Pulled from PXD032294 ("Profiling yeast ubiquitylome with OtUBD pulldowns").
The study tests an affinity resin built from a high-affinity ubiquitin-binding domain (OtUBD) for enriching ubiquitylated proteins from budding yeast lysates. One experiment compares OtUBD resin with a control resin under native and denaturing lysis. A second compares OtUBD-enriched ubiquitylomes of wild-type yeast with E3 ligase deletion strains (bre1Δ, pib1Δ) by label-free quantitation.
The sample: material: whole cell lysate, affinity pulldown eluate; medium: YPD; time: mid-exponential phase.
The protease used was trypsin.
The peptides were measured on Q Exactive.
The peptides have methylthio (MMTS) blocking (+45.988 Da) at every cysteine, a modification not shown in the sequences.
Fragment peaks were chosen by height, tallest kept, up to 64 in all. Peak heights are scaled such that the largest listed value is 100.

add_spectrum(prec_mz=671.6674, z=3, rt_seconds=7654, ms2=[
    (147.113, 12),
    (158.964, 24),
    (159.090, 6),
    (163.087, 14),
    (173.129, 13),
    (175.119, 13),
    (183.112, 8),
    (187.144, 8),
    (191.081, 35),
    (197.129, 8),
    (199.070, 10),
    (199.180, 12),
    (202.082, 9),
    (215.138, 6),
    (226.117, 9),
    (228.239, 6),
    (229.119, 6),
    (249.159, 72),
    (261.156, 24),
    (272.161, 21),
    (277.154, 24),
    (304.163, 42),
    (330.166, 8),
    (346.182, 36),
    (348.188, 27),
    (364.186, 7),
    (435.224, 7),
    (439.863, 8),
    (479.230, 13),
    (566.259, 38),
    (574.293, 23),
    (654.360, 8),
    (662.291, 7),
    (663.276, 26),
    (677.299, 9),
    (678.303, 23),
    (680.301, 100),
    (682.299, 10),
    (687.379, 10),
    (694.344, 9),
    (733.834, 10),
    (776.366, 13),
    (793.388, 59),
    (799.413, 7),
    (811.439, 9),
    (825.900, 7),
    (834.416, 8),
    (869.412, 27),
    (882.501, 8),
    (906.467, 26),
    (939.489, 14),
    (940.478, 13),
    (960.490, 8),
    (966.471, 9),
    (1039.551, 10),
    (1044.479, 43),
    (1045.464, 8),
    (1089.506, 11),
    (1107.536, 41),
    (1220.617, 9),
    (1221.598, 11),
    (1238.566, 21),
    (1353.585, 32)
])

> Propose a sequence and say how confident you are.
SKLEQTFGSELLNSMSNK
Confidence: 0.99

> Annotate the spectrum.
147.11: y1; 261.16: y2; 330.17: internal SEL; 348.19: y3; 479.23: y4; 566.26: y5; 662.29: y6-18; 663.28: y6-17; 680.30: y6; 776.37: y7-17; 793.39: y7; 906.47: y8; 960.49: b9-18; 1107.54: b10; 1220.62: b11

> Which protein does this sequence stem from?
Sorting assembly machinery 37 kDa subunit (SAM37, P50110), residues 273 to 290.

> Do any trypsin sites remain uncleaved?
Missed sites: 1, after K2.

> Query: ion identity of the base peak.
Peak m/z 680.301 -> y6: the last 6 residues (NSMSNK), charge 1+.

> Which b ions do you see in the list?
b10 and b11.